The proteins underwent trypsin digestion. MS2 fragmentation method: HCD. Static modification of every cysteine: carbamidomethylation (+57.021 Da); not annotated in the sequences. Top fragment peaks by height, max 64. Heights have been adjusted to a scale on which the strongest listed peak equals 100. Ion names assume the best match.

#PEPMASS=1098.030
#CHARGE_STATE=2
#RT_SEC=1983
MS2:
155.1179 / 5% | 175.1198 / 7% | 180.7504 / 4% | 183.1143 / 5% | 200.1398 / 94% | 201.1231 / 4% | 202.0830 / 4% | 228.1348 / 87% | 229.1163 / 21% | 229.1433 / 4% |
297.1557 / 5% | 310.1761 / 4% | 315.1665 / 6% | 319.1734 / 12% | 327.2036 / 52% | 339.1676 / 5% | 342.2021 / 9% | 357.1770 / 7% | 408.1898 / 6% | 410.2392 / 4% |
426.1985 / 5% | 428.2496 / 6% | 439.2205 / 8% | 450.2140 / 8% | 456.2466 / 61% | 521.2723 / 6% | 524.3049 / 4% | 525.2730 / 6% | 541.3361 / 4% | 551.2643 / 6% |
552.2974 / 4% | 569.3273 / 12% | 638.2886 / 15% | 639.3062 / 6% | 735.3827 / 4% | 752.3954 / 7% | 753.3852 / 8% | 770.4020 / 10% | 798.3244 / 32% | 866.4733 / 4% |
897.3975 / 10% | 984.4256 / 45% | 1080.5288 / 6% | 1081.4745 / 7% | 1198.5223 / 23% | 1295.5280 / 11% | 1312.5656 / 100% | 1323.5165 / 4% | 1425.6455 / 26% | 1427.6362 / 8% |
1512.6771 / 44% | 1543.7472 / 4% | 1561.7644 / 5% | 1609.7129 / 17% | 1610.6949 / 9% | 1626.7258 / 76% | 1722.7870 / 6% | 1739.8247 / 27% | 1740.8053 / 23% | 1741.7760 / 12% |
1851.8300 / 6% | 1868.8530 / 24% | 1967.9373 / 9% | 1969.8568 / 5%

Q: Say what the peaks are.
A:
m/z 175.1198: y1+ +R
m/z 319.1734: y3+ +GS
m/z 450.2140: y4+ +M
m/z 551.2643: y5+ +T
m/z 638.2886: y6+ +S
m/z 798.3244: y7+ +C
m/z 897.3975: y8+ +V
m/z 984.4256: y9+ +S
m/z 1198.5223: y11+ +VD
m/z 1312.5656: y12+ +N
m/z 1425.6455: y13+ +I
m/z 1512.6771: y14+ +S
m/z 1626.7258: y15+ +N
m/z 1739.8247: y16+ +I
m/z 1868.8530: y17+ +E
m/z 1967.9373: y18+ +V
m/z 228.1348: b2+ +NI
m/z 327.2036: b3+ +V
m/z 456.2466: b4+ +E
m/z 569.3273: b5+ +I
m/z 770.4020: b7+ +NS
m/z 1295.5280: y12-NH3+
m/z 1609.7129: y15-NH3+
m/z 1722.7870: y16-NH3+
m/z 1851.8300: y17-NH3+
m/z 310.1761: b3-NH3+
m/z 439.2205: b4-NH3+
m/z 752.3954: b7-H2O+
m/z 753.3852: b7-NH3+
m/z 200.1398: a2+
m/z 428.2496: a4+
m/z 541.3361: a5+
m/z 183.1143: SI-H2O internal
m/z 201.1231: SI internal
m/z 202.0830: NS internal
m/z 297.1557: INS-H2O internal
m/z 315.1665: INS internal
m/z 339.1676: EIN-H2O internal
m/z 342.2021: IVE internal
m/z 357.1770: EIN internal

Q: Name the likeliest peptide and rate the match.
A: NIVEINSINVDSVCSTMGSR, very strong, 99%

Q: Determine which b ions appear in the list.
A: b2, b3, b4, b5 and b7.